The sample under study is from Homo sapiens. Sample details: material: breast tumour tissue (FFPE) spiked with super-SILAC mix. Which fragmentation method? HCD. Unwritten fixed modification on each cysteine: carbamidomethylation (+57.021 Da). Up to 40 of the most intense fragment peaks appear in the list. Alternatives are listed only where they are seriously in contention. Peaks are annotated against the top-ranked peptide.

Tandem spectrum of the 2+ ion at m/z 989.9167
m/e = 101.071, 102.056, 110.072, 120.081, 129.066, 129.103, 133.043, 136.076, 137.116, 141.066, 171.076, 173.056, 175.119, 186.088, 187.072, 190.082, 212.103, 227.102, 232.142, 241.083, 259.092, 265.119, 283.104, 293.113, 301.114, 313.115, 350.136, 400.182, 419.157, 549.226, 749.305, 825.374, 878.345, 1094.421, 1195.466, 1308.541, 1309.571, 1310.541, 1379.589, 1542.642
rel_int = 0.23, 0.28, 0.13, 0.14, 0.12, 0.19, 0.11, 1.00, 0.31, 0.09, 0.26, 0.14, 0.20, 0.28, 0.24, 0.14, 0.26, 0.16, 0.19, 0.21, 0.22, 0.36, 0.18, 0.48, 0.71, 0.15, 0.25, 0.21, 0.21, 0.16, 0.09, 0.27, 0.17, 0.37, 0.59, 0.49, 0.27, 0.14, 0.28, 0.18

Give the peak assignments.
ion	m/z
imm E	102.06
imm Y	136.08
y2-H2O	173.06
EG internal	187.07
EE-H2O internal	241.08
EE internal	259.09
a2	265.12
b2	293.11
b3	350.14
b4-H2O	419.16
y5	549.23
y7	749.31
y8	878.35
y10	1094.42
y11	1195.47
y12	1308.54
y13	1379.59
y14	1542.64

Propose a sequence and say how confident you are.
YEGSYALTSEEAERSDGD (99%)

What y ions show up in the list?
y5, y7, y8, y10, y11, y12, y13 and y14.

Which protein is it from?
Caveolae-associated protein 2 (CAVIN2, O95810), residues 395 to 412.

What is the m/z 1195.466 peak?
The signal at m/z 1195.466 corresponds to y11, namely the last 11 residues (TSEEAERSDGD), charge 1+.